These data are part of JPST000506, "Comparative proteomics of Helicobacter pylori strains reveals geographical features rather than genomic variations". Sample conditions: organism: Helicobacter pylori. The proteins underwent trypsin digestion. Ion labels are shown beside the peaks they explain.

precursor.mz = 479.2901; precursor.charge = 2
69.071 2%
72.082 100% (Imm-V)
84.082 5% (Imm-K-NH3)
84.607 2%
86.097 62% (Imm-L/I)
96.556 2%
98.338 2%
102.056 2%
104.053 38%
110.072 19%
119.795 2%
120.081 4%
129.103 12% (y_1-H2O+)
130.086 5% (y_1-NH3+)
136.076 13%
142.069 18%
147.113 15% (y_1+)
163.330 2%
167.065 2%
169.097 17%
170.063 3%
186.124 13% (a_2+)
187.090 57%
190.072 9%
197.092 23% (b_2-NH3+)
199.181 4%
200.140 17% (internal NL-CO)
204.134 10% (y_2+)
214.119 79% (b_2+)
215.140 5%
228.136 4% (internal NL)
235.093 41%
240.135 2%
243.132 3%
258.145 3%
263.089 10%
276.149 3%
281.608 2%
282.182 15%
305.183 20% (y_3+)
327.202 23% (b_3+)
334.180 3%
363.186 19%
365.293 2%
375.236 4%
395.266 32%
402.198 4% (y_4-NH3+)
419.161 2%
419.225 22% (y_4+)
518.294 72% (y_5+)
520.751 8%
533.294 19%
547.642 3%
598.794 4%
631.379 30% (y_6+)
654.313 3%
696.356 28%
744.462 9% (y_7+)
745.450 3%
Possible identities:
  VNLIVNTGK, almost certain
Formula: C42H76N12O13 | Matched intensity: 56% | Backbone bonds with an ion: 7 of 8 | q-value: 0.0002 | Stretches of unproven order: V1-N2